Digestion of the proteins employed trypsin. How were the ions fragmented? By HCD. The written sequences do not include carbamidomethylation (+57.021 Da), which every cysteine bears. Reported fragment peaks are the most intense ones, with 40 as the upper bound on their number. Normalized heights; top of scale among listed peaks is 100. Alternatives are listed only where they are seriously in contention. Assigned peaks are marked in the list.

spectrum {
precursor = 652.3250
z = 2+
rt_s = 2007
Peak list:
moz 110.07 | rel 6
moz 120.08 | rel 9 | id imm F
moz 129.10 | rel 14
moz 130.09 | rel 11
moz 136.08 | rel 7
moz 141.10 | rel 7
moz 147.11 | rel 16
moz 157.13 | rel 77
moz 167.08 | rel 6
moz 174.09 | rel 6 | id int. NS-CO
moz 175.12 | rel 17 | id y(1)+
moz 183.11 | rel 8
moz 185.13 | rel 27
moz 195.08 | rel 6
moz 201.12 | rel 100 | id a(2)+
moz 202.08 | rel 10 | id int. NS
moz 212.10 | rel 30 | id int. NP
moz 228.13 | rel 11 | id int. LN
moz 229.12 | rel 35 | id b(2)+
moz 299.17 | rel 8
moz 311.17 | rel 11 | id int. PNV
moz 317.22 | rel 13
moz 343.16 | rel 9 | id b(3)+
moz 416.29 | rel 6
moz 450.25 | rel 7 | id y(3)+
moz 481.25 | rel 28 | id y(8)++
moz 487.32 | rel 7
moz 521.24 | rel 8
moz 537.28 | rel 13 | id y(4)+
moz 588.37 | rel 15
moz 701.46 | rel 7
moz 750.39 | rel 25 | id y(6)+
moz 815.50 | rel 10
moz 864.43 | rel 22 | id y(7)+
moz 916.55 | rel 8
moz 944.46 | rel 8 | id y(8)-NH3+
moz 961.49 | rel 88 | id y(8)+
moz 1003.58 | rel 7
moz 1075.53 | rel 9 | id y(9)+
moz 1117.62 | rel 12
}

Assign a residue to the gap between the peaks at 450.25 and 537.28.
The gap comes to 87.03. The residue that fits is serine (S), residue mass 87.03.

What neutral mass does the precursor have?
The calculation (m/z − 1.00728) × 2 returns 1302.635 Da.

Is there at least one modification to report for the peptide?
Modifications to report: none.

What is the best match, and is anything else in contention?
1. DLNPNVNSFQR (0.99)
Likely also present: AINSTNLTAVAVK (2+), giving 147.11 y(1)+; 185.13 b(2)+; 299.17 b(3)+; 317.22 y(3)+; 416.29 y(4)+; 487.32 y(5)+; 588.37 y(6)+; 701.46 y(7)+; 815.50 y(8)+; 916.55 y(9)+; 1003.58 y(10)+; 1117.62 y(11)+